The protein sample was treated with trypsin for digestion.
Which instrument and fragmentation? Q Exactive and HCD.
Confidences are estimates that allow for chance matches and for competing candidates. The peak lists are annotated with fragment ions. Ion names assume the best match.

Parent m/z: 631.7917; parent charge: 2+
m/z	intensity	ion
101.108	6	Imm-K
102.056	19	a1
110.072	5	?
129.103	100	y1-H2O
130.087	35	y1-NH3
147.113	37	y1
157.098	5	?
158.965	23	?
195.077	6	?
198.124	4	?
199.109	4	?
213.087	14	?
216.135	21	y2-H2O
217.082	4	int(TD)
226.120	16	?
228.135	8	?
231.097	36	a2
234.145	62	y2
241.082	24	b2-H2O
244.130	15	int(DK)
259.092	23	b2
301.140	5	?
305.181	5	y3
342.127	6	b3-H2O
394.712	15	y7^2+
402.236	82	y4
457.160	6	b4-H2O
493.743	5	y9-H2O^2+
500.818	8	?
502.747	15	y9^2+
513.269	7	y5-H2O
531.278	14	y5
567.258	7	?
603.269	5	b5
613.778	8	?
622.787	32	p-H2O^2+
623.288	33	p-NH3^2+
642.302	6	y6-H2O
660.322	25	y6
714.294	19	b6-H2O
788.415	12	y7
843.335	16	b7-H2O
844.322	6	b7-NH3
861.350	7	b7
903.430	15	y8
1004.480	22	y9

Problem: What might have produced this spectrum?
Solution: EETDKEEPASK, probability 0.99

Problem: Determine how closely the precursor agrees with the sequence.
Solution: Using the theoretical m/z of 631.7910, one obtains an error of +1.2 ppm.

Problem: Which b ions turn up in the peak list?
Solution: b2, b5 and b7.

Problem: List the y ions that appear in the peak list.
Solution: y1, y2, y3, y4, y5, y6, y7, y8 and y9.